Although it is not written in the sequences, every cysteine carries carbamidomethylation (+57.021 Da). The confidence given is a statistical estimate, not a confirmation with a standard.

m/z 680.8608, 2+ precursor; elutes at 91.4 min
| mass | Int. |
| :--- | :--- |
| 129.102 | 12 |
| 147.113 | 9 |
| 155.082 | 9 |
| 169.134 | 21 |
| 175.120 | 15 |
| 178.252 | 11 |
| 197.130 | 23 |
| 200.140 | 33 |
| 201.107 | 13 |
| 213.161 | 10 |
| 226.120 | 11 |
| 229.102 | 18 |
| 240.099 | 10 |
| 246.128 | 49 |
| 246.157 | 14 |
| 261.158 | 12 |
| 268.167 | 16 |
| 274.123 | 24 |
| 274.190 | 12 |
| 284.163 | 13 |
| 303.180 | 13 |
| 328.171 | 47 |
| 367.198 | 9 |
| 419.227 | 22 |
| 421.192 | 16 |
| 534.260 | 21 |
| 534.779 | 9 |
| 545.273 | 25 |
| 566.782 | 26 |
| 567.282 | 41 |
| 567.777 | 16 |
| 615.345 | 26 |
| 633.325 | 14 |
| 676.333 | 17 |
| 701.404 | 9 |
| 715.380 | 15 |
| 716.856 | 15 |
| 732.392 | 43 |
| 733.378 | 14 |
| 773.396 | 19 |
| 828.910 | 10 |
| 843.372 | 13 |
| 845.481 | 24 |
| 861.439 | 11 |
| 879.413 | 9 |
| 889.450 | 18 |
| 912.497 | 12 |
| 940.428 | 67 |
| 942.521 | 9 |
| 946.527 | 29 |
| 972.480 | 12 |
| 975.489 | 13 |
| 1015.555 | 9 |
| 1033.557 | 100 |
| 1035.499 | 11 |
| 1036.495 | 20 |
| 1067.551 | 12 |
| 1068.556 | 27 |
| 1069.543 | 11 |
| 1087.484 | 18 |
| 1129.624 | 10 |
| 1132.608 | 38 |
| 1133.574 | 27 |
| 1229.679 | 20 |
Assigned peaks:
129.102,y1-H2O
147.113,y1
201.107,a2
229.102,b2
261.158,y2
284.163,int PVS
328.171,b3
419.227,y4
534.260,y5
615.345,y12^2
633.325,y6
732.392,y7
845.481,y8
946.527,y9
1015.555,y10-H2O
1033.557,y10
1229.679,y12
Leading candidate: MPVSTIVVDSANK
Estimated confidence: 99%
Theoretical neutral mass: 1359.7068 Da
Mass error: +0.2 ppm
Share of listed intensity explained: 34%
Backbone bonds with an ion: 11 of 12
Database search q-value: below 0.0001
From protein: Splicing factor U2AF 65 kDa subunit (uaf-1, P90978)
Species: Caenorhabditis elegans
Measured neutral mass: 1359.707 Da

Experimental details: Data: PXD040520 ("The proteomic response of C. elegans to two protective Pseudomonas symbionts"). Source organism: Caenorhabditis elegans. Recorded for this sample: material: whole body; genotype: wild type; treatment: Pseudomonas lurida MYb11; time: 12 h post L4 (young adult); medium: peptone-free medium plates. The protease here was trypsin. Spectra from Orbitrap Fusion Lumos, fragmentation method HCD.